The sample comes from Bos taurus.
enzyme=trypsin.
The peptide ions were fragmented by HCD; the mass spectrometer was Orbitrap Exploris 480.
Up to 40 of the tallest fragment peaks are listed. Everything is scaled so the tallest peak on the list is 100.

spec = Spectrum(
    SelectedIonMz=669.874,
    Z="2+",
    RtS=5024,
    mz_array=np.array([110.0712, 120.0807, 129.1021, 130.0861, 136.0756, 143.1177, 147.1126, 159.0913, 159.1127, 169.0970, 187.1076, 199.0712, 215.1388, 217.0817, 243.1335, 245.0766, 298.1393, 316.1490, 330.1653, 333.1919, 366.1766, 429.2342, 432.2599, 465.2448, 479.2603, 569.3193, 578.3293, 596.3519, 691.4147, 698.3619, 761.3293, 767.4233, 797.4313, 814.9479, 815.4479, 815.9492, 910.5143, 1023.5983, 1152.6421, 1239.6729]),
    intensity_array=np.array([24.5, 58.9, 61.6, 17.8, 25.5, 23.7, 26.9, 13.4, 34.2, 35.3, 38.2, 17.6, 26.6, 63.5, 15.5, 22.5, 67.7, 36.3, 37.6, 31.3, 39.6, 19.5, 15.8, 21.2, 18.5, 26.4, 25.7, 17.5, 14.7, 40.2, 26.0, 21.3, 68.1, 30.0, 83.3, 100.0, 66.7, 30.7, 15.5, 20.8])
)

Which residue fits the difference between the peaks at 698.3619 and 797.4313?
Peak-to-peak difference 99.0694; matches valine (V), residue mass 99.0684.

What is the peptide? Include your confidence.
VSELLVEHVWK (99%)

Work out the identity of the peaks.
110.0712 [Imm-H], 129.1021 [y1-H2O], 130.0861 [y1-NH3], 147.1126 [y1], 159.0913 [Imm-W], 159.1127 [a2], 169.0970 [b2-H2O], 187.1076 [b2], 199.0712 [int. SE-H2O], 215.1388 [int. EL-CO], 217.0817 [int. SE], 243.1335 [int. EL], 298.1393 [b3-H2O], 316.1490 [b3], 330.1653 [int. SEL], 333.1919 [y2], 366.1766 [int. VEH], 429.2342 [b4], 432.2599 [y3], 465.2448 [int. VEHV], 479.2603 [int. LVEH], 569.3193 [y4], 698.3619 [y5], 797.4313 [y6], 910.5143 [y7], 1023.5983 [y8], 1152.6421 [y9], 1239.6729 [y10]